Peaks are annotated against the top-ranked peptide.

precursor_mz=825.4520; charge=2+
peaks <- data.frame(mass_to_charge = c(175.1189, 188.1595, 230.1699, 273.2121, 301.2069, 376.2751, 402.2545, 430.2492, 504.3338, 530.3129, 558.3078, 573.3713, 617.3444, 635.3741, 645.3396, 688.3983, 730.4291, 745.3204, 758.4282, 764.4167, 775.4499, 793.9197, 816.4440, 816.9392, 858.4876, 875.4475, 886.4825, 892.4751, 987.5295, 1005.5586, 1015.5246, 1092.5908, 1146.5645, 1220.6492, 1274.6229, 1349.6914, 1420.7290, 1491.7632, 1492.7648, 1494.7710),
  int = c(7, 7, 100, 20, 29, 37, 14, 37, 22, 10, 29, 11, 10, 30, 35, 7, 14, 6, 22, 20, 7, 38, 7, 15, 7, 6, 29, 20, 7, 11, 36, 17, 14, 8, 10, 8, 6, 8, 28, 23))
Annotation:
| m/z | ion |
|---|---|
| 230.1699 | tag ion |
| 273.2121 | a1 |
| 301.2069 | b1 |
| 376.2751 | y1 |
| 402.2545 | a2 |
| 430.2492 | b2 |
| 504.3338 | y2 |
| 530.3129 | a3 |
| 558.3078 | b3 |
| 617.3444 | a4 |
| 635.3741 | y3 |
| 645.3396 | b4 |
| 730.4291 | a5 |
| 758.4282 | b5 |
| 764.4167 | y4 |
| 816.4440 | precursor-H2O²⁺ |
| 816.9392 | precursor-NH3²⁺ |
| 858.4876 | a6 |
| 875.4475 | y5-NH3 |
| 886.4825 | b6 |
| 892.4751 | y5 |
| 987.5295 | a7 |
| 1005.5586 | y6 |
| 1015.5246 | b7 |
| 1092.5908 | y7 |
| 1146.5645 | b8 |
| 1220.6492 | y8 |
| 1274.6229 | b9 |
| 1349.6914 | y9 |
Best candidate: (tmt)-AEQSLQEMQK(tmt), probability 99%
Modifications: a TMT 6/10/11-plex tag on the N-terminus and a TMT 6/10/11-plex tag on K10
Elemental formula: C64[13C]8H122N16[15N]2O23S
Calculated monoisotopic mass: 1648.8860 Da
Mass error: +2.1 ppm
Intensity explained: 81%
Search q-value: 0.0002
Neutral mass: 1648.889 Da

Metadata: Origin (species): Drosophila melanogaster. The study asks how the skeletal muscle proteome of Drosophila changes with age, as part of work on the ubiquitin-conjugating enzyme UBE2D/eff in proteostasis. Thoraces from young (1-week) and old (8-week) male w1118 flies (5 biological replicates each) were TMT-labelled, pooled and fractionated, so every run holds all samples. Conditions of this sample: run type: fraction series; strain: w1118; material: thorax (skeletal muscle), male; mixed conditions: age 1 week and 8 weeks; fraction: 9. Cleaved with trypsin. Tandem mass spectra were obtained on Orbitrap Fusion by means of HCD fragmentation.